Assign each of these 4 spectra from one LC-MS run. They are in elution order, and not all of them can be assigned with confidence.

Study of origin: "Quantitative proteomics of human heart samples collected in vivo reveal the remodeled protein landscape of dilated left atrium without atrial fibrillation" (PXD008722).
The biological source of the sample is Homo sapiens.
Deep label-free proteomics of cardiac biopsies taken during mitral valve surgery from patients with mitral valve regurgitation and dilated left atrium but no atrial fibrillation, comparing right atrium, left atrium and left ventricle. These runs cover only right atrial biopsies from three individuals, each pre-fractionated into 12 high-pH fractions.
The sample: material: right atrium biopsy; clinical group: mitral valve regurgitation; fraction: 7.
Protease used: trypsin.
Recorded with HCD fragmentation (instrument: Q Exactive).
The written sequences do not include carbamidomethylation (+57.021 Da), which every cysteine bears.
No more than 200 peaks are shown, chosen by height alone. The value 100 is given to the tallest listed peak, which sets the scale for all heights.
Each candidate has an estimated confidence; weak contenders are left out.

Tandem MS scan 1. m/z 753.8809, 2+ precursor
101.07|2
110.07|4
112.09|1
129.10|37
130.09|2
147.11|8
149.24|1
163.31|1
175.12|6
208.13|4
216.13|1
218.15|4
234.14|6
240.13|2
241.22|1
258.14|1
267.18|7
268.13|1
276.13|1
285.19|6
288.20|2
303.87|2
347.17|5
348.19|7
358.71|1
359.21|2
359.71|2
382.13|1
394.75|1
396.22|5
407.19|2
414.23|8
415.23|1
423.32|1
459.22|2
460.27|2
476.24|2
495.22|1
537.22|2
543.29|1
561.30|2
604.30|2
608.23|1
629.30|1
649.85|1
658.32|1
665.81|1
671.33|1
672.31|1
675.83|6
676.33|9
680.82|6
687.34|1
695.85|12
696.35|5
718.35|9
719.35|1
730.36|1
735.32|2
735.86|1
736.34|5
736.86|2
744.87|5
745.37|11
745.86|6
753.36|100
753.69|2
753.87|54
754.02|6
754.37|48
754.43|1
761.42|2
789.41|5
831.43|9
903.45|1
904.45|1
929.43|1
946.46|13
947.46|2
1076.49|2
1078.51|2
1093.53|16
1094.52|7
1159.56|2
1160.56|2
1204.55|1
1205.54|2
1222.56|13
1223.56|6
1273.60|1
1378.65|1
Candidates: {"KK[Formyl]EFDINQQNSK": "unlikely", "[Formyl]-KKEFDINQQNSK": "unlikely", "K[Formyl]KEFDINQQNSK": "unlikely"}
Annotation, taking the likeliest candidate: [(101.07, "imm. Q"), (129.10, "y1-18"), (130.09, "y1-17"), (147.11, "y1"), (216.13, "y2-18"), (234.14, "y2"), (267.18, "b2-18"), (285.19, "b2"), (348.19, "y3"), (396.22, "b3-18"), (414.23, "b3"), (459.22, "y4-17"), (476.24, "y4"), (543.29, "b4-18"), (561.30, "b4"), (604.30, "y5"), (658.32, "b5-18"), (672.31, "b11-17^2+"), (676.33, "b5"), (680.82, "b11^2+"), (718.35, "y6"), (719.35, "y6 M+1"), (744.87, "prec-18^2+"), (745.37, "prec-17^2+"), (753.87, "prec^2+"), (761.42, "a6"), (789.41, "b6"), (831.43, "y7"), (903.45, "b7"), (929.43, "y8-17"), (946.46, "y8"), (947.46, "y8 M+1"), (1076.49, "y9-17"), (1093.53, "y9"), (1094.52, "y9 M+1"), (1159.56, "b9"), (1160.56, "b9 M+1"), (1204.55, "y10-18"), (1205.54, "y10-17"), (1222.56, "y10"), (1223.56, "y10 M+1"), (1273.60, "b10"), (1378.65, "y11")]

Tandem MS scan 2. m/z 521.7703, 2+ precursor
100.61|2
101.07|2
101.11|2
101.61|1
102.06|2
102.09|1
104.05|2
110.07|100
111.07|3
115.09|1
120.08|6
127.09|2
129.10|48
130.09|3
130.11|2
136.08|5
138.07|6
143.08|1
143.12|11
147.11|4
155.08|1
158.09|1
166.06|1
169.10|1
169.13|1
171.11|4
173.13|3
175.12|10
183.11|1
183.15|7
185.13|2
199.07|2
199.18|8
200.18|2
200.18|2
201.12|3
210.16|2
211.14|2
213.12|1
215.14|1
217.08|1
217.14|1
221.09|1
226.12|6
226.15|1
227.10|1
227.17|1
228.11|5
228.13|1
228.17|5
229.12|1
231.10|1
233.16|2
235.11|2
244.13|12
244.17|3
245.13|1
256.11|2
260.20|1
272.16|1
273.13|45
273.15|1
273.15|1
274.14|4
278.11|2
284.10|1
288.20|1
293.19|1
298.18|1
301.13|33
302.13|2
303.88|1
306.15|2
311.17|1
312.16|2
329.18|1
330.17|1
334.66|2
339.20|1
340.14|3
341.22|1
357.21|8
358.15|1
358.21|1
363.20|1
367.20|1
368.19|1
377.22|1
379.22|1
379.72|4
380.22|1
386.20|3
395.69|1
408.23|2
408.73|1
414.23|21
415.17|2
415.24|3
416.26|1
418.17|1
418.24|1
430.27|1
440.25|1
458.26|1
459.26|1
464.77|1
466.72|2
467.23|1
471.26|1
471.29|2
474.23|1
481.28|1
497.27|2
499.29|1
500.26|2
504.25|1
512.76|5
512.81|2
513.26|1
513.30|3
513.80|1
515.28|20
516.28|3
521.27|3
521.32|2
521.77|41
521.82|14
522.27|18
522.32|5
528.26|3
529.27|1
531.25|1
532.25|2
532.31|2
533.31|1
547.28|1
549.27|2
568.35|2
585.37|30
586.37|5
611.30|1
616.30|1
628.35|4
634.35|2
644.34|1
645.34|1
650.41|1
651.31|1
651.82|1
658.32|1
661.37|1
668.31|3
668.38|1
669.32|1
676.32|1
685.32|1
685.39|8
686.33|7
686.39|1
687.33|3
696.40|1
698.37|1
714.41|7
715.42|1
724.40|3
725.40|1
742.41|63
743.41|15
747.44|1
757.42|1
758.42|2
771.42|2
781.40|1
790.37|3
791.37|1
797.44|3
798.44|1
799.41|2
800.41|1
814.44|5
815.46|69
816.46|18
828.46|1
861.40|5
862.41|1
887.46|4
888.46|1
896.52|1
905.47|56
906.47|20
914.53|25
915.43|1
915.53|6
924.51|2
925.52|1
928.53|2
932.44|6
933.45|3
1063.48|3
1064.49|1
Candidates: {"HYGGLTGLN[Ammonia-loss]K": "probable"}
PTMs: ammonia loss on N9 | Precursor mass error: +1.6 ppm | Backbone bonds with an ion: 9 of 9
Annotation: [(101.11, "imm. K"), (110.07, "imm. H"), (111.07, "imm. H M+1"), (129.10, "y1-18"), (130.09, "y1-17"), (130.11, "y1-18 M+1"), (136.08, "imm. Y"), (143.12, "internal GL-28"), (147.11, "y1"), (171.11, "internal GL"), (215.14, "internal LT"), (221.09, "internal YG"), (226.12, "y2-18"), (227.10, "y2-17"), (228.13, "internal GGL"), (244.13, "y2"), (245.13, "y2 M+1"), (272.16, "internal GLT"), (273.13, "a2"), (274.14, "a2 M+1"), (278.11, "internal YGG"), (301.13, "b2"), (302.13, "b2 M+1"), (306.15, "b6-18^2+"), (329.18, "internal GGLT"), (334.66, "b7-18^2+"), (339.20, "y3-18"), (340.14, "b3-18"), (357.21, "y3"), (358.15, "b3"), (414.23, "y4"), (415.17, "b4"), (415.24, "y4 M+1"), (497.27, "y5-18"), (500.26, "a5"), (512.76, "prec-18^2+"), (513.26, "prec-18^2+ M+1"), (515.28, "y5"), (516.28, "y5 M+1"), (521.77, "prec^2+"), (522.27, "prec^2+ M+1"), (528.26, "b5"), (611.30, "b6-18"), (668.31, "b7-18"), (669.32, "b7-18 M+1"), (685.39, "y7"), (686.33, "b7"), (686.39, "y7 M+1"), (687.33, "b7 M+1"), (724.40, "y8-18"), (725.40, "y8-18 M+1"), (742.41, "y8"), (743.41, "y8 M+1"), (781.40, "b8-18"), (799.41, "b8"), (800.41, "b8 M+1"), (887.46, "y9-18"), (888.46, "y9-18 M+1"), (905.47, "y9"), (906.47, "y9 M+1")]

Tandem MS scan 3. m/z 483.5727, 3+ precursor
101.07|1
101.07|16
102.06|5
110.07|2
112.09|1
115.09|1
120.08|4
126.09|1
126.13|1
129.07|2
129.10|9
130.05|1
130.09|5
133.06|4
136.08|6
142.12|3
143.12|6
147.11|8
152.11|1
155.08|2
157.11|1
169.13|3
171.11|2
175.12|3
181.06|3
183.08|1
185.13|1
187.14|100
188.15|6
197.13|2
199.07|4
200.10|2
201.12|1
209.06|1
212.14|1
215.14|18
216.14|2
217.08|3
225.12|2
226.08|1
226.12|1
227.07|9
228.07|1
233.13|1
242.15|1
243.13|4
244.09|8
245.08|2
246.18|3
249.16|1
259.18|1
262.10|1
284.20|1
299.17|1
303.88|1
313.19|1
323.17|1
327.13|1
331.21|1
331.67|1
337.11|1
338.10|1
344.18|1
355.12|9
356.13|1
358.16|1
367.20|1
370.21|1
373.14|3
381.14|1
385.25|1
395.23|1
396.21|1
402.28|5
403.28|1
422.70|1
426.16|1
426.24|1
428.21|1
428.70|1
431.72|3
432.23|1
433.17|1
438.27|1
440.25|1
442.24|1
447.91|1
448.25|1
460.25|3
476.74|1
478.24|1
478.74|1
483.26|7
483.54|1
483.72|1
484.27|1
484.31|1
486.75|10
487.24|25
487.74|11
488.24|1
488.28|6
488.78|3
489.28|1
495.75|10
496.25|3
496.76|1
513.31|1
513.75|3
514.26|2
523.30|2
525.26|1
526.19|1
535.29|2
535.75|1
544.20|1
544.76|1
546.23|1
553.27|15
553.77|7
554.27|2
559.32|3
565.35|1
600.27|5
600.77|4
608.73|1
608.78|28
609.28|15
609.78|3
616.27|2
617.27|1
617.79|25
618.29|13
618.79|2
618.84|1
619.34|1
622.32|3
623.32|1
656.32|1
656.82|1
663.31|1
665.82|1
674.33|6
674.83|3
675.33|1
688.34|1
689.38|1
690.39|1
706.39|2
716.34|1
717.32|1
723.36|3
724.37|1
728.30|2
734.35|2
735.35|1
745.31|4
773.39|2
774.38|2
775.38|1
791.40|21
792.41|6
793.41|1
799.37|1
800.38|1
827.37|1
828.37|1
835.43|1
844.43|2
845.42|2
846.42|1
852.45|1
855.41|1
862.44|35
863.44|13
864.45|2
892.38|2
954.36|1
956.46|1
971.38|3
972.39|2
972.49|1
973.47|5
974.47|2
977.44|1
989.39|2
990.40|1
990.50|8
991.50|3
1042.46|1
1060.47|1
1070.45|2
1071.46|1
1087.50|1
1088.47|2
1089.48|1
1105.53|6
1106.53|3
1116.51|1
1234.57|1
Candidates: {"TLEDQAN[Ammonia-loss]EYRVK": "likely"}
Annotation: [(101.07, "imm. Q"), (102.06, "imm. E"), (112.09, "imm. R-17"), (129.10, "y1-18"), (130.09, "y1-17"), (136.08, "imm. Y"), (147.11, "y1"), (187.14, "a2"), (188.15, "a2 M+1"), (197.13, "b2-18"), (199.07, "internal N[Ammonia-loss]E-28"), (200.10, "internal QA"), (209.06, "internal N[Ammonia-loss]E-18"), (215.14, "b2"), (216.14, "b2 M+1"), (217.08, "internal ED-28"), (225.12, "internal LE-18"), (227.07, "internal N[Ammonia-loss]E"), (228.07, "internal N[Ammonia-loss]E M+1"), (243.13, "internal LE"), (244.09, "internal DQ"), (245.08, "internal ED"), (246.18, "y2"), (344.18, "b3"), (355.12, "internal EDQ-18"), (356.13, "internal EDQ-18 M+1"), (358.16, "internal LED"), (373.14, "internal EDQ"), (385.25, "y3-17"), (396.21, "y6^2+"), (402.28, "y3"), (403.28, "y3 M+1"), (426.16, "internal QAN[Ammonia-loss]E"), (431.72, "y7^2+"), (432.23, "y7^2+ M+1"), (486.75, "y8-18^2+"), (487.24, "y8-17^2+"), (487.74, "y8-17^2+ M+1"), (488.24, "y8-17^2+ M+2"), (495.75, "y8^2+"), (496.25, "y8^2+ M+1"), (496.76, "y8^2+ M+2"), (544.76, "y9-17^2+"), (546.23, "internal N[Ammonia-loss]EYR"), (553.27, "y9^2+"), (553.77, "y9^2+ M+1"), (554.27, "y9^2+ M+2"), (565.35, "y4"), (608.78, "y10-18^2+"), (609.28, "y10-18^2+ M+1"), (609.78, "y10-18^2+ M+2"), (617.79, "y10^2+"), (618.29, "y10^2+ M+1"), (618.79, "y10^2+ M+2"), (665.82, "y11-17^2+"), (674.33, "y11^2+"), (674.83, "y11^2+ M+1"), (675.33, "y11^2+ M+2"), (773.39, "y6-18"), (774.38, "y6-17"), (775.38, "y6-17 M+1"), (791.40, "y6"), (792.41, "y6 M+1"), (793.41, "y6 M+2"), (844.43, "y7-18"), (845.42, "y7-17"), (846.42, "y7-17 M+1"), (862.44, "y7"), (863.44, "y7 M+1"), (864.45, "y7 M+2"), (972.49, "y8-18"), (973.47, "y8-17"), (974.47, "y8-17 M+1"), (990.50, "y8"), (991.50, "y8 M+1"), (1105.53, "y9"), (1106.53, "y9 M+1"), (1234.57, "y10")]

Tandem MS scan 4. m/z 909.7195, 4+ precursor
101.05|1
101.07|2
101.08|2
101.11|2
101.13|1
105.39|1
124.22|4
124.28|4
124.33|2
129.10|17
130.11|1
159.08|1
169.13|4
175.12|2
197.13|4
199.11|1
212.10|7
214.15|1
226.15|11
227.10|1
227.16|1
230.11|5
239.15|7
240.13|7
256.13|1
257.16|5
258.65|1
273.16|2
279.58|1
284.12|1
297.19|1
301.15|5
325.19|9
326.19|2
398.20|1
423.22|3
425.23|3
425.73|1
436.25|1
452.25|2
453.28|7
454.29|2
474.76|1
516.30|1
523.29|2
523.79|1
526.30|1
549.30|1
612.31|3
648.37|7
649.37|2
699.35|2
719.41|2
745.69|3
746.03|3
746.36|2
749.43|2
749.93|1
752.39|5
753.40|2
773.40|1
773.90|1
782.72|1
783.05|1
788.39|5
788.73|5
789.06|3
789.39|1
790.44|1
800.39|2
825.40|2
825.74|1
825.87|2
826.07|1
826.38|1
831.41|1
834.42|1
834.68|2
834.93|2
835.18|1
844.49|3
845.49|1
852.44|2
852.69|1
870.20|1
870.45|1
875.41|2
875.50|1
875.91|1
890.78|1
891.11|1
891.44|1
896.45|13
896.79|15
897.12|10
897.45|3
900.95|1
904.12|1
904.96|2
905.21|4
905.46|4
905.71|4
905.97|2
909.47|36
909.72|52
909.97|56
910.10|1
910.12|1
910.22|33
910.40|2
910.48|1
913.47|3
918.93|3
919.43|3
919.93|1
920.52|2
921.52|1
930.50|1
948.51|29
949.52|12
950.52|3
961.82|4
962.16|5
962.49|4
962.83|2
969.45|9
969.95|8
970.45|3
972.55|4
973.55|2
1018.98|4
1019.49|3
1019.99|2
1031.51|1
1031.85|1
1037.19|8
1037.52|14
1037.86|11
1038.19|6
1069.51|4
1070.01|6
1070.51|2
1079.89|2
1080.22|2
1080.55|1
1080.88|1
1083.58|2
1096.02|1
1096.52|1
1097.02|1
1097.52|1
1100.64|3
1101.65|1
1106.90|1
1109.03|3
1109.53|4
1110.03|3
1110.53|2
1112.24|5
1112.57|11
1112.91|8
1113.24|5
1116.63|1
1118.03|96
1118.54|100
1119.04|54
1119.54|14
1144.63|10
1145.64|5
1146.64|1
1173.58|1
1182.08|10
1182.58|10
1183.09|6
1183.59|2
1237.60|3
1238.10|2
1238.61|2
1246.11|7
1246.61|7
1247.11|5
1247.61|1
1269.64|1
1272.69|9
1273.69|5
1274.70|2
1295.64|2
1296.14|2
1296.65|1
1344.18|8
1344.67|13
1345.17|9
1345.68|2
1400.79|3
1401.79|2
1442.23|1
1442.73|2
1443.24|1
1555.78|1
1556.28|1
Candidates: {"ASAAPKPEPVPVQKPTVTSVCSETSQELAEGQRR with an M+1 precursor": "confident"}
PTMs: only the fixed ones | Backbone bonds with an ion: 20 of 33
Annotation: [(101.07, "imm. Q"), (159.08, "b2"), (169.13, "internal PV-28"), (175.12, "y1"), (197.13, "internal PV"), (199.11, "internal PT"), (212.10, "b3-18"), (226.15, "internal PK"), (227.10, "internal PE"), (227.16, "internal PK M+1"), (230.11, "b3"), (240.13, "internal AAP"), (257.16, "internal QK"), (258.65, "y4^2+"), (273.16, "a4"), (297.19, "internal APK"), (301.15, "b4"), (325.19, "internal PVQ"), (326.19, "internal PVQ M+1"), (398.20, "b5"), (423.22, "internal PEPV"), (425.23, "b9^2+"), (425.73, "b9^2+ M+1"), (452.25, "internal PKPE"), (453.28, "internal PVQK"), (454.29, "internal PVQK M+1"), (474.76, "b10^2+"), (516.30, "y4"), (523.29, "b11^2+"), (523.79, "b11^2+ M+1"), (526.30, "b6"), (549.30, "internal PKPEP"), (648.37, "internal PKPEPV"), (649.37, "internal PKPEPV M+1"), (699.35, "y6-17"), (745.69, "y20^3+"), (746.03, "y20^3+ M+1"), (746.36, "y20^3+ M+2"), (749.43, "b15^2+"), (749.93, "b15^2+ M+1"), (752.39, "b8"), (753.40, "b8 M+1"), (788.39, "y21^3+"), (788.73, "y21^3+ M+1"), (789.06, "y21^3+ M+2"), (789.39, "y21^3+ M+3"), (825.87, "y14^2+"), (826.38, "y14^2+ M+1"), (875.41, "y15^2+"), (875.91, "y15^2+ M+1"), (896.45, "y24^3+"), (896.79, "y24^3+ M+1"), (897.12, "y24^3+ M+2"), (897.45, "y24^3+ M+3"), (904.96, "prec-18^4+"), (905.21, "prec-17^4+"), (905.46, "prec-17^4+ M+1"), (905.71, "prec-17^4+ M+2"), (905.97, "prec-17^4+ M+3"), (909.47, "prec^4+"), (909.72, "prec^4+ M+1"), (909.97, "prec^4+ M+2"), (910.22, "prec^4+ M+3"), (918.93, "y16^2+"), (919.43, "y16^2+ M+1"), (919.93, "y16^2+ M+2"), (920.52, "a10"), (930.50, "b10-18"), (948.51, "b10"), (949.52, "b10 M+1"), (950.52, "b10 M+2"), (961.82, "y26^3+"), (962.16, "y26^3+ M+1"), (962.49, "y26^3+ M+2"), (962.83, "y26^3+ M+3"), (969.45, "y17^2+"), (969.95, "y17^2+ M+1"), (970.45, "y17^2+ M+2"), (1018.98, "y18^2+"), (1019.49, "y18^2+ M+1"), (1019.99, "y18^2+ M+2"), (1037.19, "y28^3+"), (1037.52, "y28^3+ M+1"), (1037.86, "y28^3+ M+2"), (1038.19, "y28^3+ M+3"), (1069.51, "y19^2+"), (1070.01, "y19^2+ M+1"), (1070.51, "y19^2+ M+2"), (1079.89, "y29^3+"), (1080.22, "y29^3+ M+1"), (1080.55, "y29^3+ M+2"), (1080.88, "y29^3+ M+3"), (1109.03, "y20-18^2+"), (1109.53, "y20-18^2+ M+1"), (1110.03, "y20-18^2+ M+2"), (1110.53, "y20-18^2+ M+3"), (1112.24, "y30^3+"), (1112.57, "y30^3+ M+1"), (1112.91, "y30^3+ M+2"), (1113.24, "y30^3+ M+3"), (1116.63, "a12"), (1118.03, "y20^2+"), (1118.54, "y20^2+ M+1"), (1119.04, "y20^2+ M+2"), (1119.54, "y20^2+ M+3"), (1144.63, "b12"), (1145.64, "b12 M+1"), (1146.64, "b12 M+2"), (1182.08, "y21^2+"), (1182.58, "y21^2+ M+1"), (1183.09, "y21^2+ M+2"), (1183.59, "y21^2+ M+3"), (1237.60, "y22-17^2+"), (1238.10, "y22-17^2+ M+1"), (1238.61, "y22-17^2+ M+2"), (1246.11, "y22^2+"), (1246.61, "y22^2+ M+1"), (1247.11, "y22^2+ M+2"), (1247.61, "y22^2+ M+3"), (1272.69, "b13"), (1273.69, "b13 M+1"), (1274.70, "b13 M+2"), (1295.64, "y23^2+"), (1296.14, "y23^2+ M+1"), (1296.65, "y23^2+ M+2"), (1344.18, "y24^2+"), (1344.67, "y24^2+ M+1"), (1345.17, "y24^2+ M+2"), (1345.68, "y24^2+ M+3"), (1400.79, "b14"), (1401.79, "b14 M+1"), (1442.23, "y26^2+"), (1442.73, "y26^2+ M+1"), (1443.24, "y26^2+ M+2")]